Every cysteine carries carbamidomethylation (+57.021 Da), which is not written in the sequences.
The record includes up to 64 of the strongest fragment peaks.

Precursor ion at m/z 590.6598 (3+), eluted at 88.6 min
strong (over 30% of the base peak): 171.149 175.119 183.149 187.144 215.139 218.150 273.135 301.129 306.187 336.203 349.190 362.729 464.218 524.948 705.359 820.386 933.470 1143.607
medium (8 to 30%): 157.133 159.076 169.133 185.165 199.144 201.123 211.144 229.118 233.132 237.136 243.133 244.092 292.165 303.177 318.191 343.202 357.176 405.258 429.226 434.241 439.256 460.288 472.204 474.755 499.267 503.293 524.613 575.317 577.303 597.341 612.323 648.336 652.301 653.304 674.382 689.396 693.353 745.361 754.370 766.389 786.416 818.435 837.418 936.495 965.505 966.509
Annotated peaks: 218.15 y2, 349.19 y3, 464.22 y4, 577.30 y5, 648.34 y6, 705.36 y7, 820.39 y8, 933.47 y9, 1143.61 y11, 786.42 y14^2, 524.61 y14^3, 199.14 b2, 336.20 b3, 499.27 b4, 597.34 b11^2, 201.12 y2-NH3, 318.19 b3-H2O, 171.15 a2, 244.09 int DGA, 357.18 int LDGA, 429.23 int HYK, 439.26 int PLLD, 524.95 y14^3 13C
What it could be:
* VVHYKPLLDGAIDMAK | 99%
Mods: none
Molecular formula: C81H132N20O22S
Precursor error: +1.7 ppm
Intensity explained: 43%
Bonds covered: 12 of 15
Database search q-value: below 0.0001
Observed mass: 1768.958 Da
Order not shown by the fragments: P6-L7, A15-K16

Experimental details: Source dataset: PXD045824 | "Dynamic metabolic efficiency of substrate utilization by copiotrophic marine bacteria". Species listed for the study: Alteromonas macleodii and Ruegeria pomeroyi DSS-3. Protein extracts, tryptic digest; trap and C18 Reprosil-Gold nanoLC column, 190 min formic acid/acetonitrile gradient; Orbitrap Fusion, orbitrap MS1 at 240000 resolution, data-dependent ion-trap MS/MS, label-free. Protein digestion was performed with trypsin. Instrument of acquisition: Orbitrap Fusion.